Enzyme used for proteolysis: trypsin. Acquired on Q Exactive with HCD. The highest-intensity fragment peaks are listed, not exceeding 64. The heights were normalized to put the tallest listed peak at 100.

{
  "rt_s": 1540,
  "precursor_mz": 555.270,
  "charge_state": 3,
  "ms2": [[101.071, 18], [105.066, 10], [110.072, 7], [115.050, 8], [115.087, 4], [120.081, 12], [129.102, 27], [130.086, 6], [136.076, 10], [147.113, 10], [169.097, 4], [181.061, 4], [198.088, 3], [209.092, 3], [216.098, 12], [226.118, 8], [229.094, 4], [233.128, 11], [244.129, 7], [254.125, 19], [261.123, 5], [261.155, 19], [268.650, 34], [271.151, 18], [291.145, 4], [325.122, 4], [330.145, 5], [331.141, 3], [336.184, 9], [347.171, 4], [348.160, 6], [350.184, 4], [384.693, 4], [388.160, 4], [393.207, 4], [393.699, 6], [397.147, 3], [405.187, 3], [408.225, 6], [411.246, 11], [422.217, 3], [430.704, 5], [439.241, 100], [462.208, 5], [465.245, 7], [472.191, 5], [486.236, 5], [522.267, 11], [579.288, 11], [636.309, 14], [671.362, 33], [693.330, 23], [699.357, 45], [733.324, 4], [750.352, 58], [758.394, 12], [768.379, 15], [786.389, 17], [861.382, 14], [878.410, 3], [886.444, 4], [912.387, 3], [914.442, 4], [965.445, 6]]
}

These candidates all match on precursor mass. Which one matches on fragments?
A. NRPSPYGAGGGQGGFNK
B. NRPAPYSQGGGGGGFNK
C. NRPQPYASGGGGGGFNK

B - NRPAPYSQGGGGGGFNK. Count the b and y ions that match: 8 for A, 22 for B and 14 for C.

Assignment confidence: high, 99%
Ions assigned:
101.071	imm Q
115.050	int(GG)
120.081	imm F
129.102	y1-H2O
130.086	y1-NH3
136.076	imm Y
147.113	y1
169.097	int(PA)
198.088	int(SQ-H2O)
216.098	int(SQ)
229.094	int(GGGG)
233.128	y4^2
244.129	y2-NH3
254.125	b2-NH3
261.123	int(PY)
261.155	y2
268.650	b5^2
271.151	b2
347.171	y8^2
350.184	b6^2
384.693	b7-H2O^2
393.699	b7^2
408.225	y3
411.246	a4
422.217	b4-NH3
439.241	b4
465.245	y4
486.236	b9^2
522.267	y5
579.288	y6
636.309	y7
671.362	a6
693.330	y8
699.357	b6
733.324	y9-NH3
750.352	y9
758.394	a7
768.379	b7-H2O
786.389	b7
861.382	y10-NH3
878.410	y10
914.442	b8
965.445	y11